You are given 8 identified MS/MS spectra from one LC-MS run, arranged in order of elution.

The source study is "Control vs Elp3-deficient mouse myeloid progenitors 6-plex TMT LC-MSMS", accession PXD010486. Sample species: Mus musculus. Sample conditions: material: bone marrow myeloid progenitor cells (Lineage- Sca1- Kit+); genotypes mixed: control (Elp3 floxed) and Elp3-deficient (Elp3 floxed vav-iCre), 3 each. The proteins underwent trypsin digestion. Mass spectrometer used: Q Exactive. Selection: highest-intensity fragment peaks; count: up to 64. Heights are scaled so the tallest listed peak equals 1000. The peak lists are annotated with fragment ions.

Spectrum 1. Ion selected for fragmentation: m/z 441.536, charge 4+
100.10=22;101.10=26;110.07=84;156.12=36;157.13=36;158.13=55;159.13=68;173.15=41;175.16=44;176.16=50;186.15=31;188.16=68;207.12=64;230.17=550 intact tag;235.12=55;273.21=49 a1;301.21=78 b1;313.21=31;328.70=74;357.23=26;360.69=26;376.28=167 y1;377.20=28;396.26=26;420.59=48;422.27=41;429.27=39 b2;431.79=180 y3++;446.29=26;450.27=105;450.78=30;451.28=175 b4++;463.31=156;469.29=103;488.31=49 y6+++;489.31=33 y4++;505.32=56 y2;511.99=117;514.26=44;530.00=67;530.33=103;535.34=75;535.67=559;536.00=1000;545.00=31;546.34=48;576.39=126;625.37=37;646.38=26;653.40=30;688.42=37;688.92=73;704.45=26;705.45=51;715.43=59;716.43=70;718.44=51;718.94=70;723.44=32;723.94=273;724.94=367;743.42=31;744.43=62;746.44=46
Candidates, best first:
1. [TMT6plex]-AQK[TMT6plex]DK[TMT6plex]EK[TMT6plex]	0.90
Calculated monoisotopic mass: 1762.1124 Da | Explained intensity: 22% | Bonds covered: 6 of 6 | Taxon: Mus musculus | Residues the ladder does not order: none

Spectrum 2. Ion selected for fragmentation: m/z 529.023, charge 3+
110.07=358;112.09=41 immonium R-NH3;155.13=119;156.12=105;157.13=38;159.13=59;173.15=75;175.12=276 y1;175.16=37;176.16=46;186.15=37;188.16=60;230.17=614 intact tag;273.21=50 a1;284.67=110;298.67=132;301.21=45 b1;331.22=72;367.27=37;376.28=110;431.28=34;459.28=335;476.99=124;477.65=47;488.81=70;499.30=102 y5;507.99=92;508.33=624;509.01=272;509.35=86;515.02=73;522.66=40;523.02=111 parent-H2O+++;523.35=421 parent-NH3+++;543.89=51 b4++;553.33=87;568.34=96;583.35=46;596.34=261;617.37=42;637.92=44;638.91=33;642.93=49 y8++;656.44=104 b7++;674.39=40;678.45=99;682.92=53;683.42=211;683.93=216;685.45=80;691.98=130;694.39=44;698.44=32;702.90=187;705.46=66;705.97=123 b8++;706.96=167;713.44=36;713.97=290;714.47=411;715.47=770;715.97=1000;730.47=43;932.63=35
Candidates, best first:
1. [TMT6plex]-AAK[TMT6plex]K[TMT6plex]PAGVR	0.90
Calculated monoisotopic mass: 1584.0444 Da | Explained intensity: 20% | Bonds covered: 4 of 8 | Taxon: Mus musculus | Residues the ladder does not order: A2-K4, P5-G7

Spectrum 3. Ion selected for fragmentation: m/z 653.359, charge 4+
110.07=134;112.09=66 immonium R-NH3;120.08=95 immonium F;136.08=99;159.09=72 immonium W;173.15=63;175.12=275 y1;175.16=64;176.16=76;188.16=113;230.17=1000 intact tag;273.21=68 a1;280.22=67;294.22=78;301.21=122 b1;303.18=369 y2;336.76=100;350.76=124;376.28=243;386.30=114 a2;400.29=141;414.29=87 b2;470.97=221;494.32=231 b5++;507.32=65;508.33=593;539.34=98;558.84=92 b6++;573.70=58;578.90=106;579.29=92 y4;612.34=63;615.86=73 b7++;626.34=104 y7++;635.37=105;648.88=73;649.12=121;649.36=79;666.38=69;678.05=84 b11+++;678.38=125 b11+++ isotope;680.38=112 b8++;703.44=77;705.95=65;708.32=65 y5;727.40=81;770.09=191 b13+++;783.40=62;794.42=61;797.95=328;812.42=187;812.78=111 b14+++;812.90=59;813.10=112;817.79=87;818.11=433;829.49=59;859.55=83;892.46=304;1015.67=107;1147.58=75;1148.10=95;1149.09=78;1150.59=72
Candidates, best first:
1. [TMT6plex]-AITK[TMT6plex]DENEWK[TMT6plex]EFEQR	0.99
Calculated monoisotopic mass: 2609.4058 Da | Explained intensity: 40% | Bonds covered: 10 of 14 | Taxon: Mus musculus | Residues the ladder does not order: T3-D5, W9-K10, F12-E13

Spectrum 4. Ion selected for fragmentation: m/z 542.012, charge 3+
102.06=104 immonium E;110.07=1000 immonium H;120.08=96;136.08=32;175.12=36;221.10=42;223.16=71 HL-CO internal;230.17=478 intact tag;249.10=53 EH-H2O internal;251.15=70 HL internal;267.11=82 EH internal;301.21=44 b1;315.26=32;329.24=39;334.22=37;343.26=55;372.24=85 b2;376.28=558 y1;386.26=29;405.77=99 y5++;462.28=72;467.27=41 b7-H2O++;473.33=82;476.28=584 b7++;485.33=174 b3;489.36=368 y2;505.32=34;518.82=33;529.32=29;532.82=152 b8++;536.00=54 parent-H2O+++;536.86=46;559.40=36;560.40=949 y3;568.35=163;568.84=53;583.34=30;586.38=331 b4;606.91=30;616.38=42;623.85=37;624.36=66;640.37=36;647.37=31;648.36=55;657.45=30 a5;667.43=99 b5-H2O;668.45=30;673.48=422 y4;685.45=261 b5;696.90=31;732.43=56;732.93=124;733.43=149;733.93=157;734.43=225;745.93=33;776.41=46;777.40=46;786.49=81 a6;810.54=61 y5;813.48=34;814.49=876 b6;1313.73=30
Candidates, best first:
1. [TMT6plex]-AAITVEHLAIK[TMT6plex]	0.99
Calculated monoisotopic mass: 1623.0125 Da | Explained intensity: 76% | Bonds covered: 10 of 10 | Taxon: Mus musculus | Residues the ladder does not order: none

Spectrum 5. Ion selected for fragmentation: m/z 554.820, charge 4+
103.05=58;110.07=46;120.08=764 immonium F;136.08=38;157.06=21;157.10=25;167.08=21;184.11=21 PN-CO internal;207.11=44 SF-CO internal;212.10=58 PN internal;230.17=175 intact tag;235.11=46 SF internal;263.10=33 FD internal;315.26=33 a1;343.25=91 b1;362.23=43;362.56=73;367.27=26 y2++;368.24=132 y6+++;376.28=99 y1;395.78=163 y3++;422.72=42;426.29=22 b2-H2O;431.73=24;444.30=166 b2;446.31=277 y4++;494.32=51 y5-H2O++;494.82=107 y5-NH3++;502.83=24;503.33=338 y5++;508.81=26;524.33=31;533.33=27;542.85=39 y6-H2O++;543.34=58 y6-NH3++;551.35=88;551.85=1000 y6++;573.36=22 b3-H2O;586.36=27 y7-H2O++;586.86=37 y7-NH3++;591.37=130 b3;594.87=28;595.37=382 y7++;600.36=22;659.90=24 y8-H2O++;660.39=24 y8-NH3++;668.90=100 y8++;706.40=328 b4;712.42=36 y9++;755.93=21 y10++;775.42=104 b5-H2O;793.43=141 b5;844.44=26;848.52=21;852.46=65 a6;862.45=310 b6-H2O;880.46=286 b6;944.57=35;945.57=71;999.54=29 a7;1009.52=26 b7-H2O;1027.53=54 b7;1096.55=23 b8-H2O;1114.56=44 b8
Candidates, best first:
1. [TMT6plex]-LTFDSSFSPNTGK[TMT6plex]K[TMT6plex]	0.99
Calculated monoisotopic mass: 2215.2457 Da | Explained intensity: 88% | Bonds covered: 13 of 13 | Taxon: Mus musculus | Residues the ladder does not order: none

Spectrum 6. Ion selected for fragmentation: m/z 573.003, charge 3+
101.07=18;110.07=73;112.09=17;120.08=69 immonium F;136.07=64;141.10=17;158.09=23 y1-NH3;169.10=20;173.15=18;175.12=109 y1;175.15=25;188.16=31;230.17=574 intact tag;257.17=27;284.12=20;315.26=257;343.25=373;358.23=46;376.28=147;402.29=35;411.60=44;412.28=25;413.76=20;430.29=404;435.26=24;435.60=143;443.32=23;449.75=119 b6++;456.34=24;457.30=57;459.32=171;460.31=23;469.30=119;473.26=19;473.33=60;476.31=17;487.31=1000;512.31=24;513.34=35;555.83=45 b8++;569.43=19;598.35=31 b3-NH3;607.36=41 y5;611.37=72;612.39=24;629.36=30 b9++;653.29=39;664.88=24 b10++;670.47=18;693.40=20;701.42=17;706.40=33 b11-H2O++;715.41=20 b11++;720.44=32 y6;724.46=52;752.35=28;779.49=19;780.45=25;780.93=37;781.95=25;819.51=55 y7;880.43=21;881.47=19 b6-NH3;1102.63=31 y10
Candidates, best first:
1. [TMT6plex]-TQRPADVIFATIR	0.90
Calculated monoisotopic mass: 1715.9885 Da | Explained intensity: 25% | Bonds covered: 8 of 12 | Taxon: Mus musculus | Residues the ladder does not order: T1-R3, P4-D6

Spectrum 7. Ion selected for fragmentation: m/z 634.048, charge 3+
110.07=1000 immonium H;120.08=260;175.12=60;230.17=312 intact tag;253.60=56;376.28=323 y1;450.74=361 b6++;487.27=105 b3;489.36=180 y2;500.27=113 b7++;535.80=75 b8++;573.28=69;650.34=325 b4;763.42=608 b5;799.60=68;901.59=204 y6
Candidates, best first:
1. [TMT6plex]-AADYLHVALDLLK[TMT6plex]	0.99
Calculated monoisotopic mass: 1899.1235 Da | Explained intensity: 88% | Bonds covered: 8 of 12 | Taxon: Mus musculus | Residues the ladder does not order: A1-D3, L9-L11

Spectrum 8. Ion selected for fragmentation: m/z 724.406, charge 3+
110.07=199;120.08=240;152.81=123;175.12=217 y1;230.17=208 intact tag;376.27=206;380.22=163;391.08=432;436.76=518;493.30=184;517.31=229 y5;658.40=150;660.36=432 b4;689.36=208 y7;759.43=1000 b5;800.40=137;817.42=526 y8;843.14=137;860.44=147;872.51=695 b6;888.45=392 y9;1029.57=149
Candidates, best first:
1. [TMT6plex]-EMAVVLLANLAQGDSLAAR	0.90
Calculated monoisotopic mass: 2170.1983 Da | Explained intensity: 58% | Bonds covered: 8 of 18 | Taxon: Mus musculus | Residues the ladder does not order: E1-V4, L7-L10, G13-D14, S15-A18